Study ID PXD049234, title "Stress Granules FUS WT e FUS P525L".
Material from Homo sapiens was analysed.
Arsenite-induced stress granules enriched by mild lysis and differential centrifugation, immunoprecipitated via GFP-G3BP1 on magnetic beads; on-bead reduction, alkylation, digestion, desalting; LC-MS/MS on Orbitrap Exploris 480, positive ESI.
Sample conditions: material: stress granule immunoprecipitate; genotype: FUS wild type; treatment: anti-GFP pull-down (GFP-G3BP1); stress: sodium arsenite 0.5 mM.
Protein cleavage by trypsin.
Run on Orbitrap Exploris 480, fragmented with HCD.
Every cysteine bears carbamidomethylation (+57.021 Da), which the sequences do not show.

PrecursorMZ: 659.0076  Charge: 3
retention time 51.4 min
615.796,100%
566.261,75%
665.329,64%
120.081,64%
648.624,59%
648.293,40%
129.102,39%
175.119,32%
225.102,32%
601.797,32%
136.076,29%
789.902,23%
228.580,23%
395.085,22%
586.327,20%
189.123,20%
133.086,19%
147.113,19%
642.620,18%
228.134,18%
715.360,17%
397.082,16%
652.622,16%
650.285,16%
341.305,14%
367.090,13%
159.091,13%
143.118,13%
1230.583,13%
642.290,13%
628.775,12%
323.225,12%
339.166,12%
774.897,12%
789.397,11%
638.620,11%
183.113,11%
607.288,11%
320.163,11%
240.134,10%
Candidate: HVDAHATLNDGVVVQVMGL (very likely)
Mods: none
Formula: C85H139N25O27S
Cleavages seen: 5 of 18
Species: Homo sapiens
Observed mass: 1974.001 Da
Peptide ends: one end was not made by the enzyme
Interpreted peaks: 189.123 y2; 320.163 y3; 566.261 b11^2+; 607.288 b12-NH3^2+; 615.796 b12^2+; 665.329 b13^2+; 1230.583 b12